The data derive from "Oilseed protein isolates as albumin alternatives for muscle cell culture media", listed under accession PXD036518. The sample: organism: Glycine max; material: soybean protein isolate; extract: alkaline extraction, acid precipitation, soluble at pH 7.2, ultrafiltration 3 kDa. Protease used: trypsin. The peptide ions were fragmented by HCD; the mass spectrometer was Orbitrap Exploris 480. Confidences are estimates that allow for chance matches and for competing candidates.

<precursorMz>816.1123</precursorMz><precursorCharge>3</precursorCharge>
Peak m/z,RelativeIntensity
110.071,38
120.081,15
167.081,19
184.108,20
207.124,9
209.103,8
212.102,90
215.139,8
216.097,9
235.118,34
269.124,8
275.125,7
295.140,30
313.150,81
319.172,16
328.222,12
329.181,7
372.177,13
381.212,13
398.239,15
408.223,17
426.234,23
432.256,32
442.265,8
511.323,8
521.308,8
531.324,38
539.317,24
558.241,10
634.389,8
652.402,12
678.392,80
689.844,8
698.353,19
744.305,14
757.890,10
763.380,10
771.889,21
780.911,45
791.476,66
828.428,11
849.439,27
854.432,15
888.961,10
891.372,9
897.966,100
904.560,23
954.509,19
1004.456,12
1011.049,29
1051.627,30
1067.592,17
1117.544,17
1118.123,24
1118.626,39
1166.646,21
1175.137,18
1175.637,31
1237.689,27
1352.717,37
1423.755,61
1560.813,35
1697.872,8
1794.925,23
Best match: PNTILLPHHADADFLLFVLSGR
Confidence: firm
Modified residues: none | Elemental formula: C114H176N30O30 | Calculated monoisotopic mass: 2445.3169 Da | Share of listed intensity explained: 93% | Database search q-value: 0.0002 | Stretches of unproven order: S20-R22
Fragment annotation: [(110.071, "immonium H"), (120.081, "immonium F"), (184.108, "a2"), (207.124, "PH-CO internal"), (209.103, "HA internal"), (212.102, "b2"), (215.139, "TI internal"), (216.097, "NT internal"), (235.118, "PH internal"), (275.125, "HH internal"), (295.140, "b3-H2O"), (313.150, "b3"), (319.172, "y3"), (328.222, "TIL internal"), (329.181, "NTI internal"), (372.177, "PHH internal"), (398.239, "a4"), (408.223, "b4-H2O"), (426.234, "b4"), (432.256, "y4"), (442.265, "NTIL internal"), (511.323, "a5"), (521.308, "b5-H2O"), (531.324, "y5"), (539.317, "b5"), (558.241, "PHHAD internal"), (634.389, "b6-H2O"), (652.402, "b6"), (678.392, "y6"), (689.844, "b13-NH3^2+"), (698.353, "b13^2+"), (763.380, "b14-NH3^2+"), (771.889, "b14^2+"), (780.911, "y14^2+"), (791.476, "y7"), (828.428, "b15^2+"), (849.439, "y15^2+"), (888.961, "y16-H2O^2+"), (897.966, "y16^2+"), (904.560, "y8"), (954.509, "y17^2+"), (1011.049, "y18^2+"), (1051.627, "y9"), (1067.592, "y19^2+"), (1118.123, "y20^2+"), (1118.626, "y20^2+ isotope"), (1166.646, "y10"), (1175.137, "y21^2+"), (1175.637, "y21^2+ isotope"), (1237.689, "y11"), (1352.717, "y12"), (1423.755, "y13"), (1560.813, "y14"), (1697.872, "y15"), (1794.925, "y16")]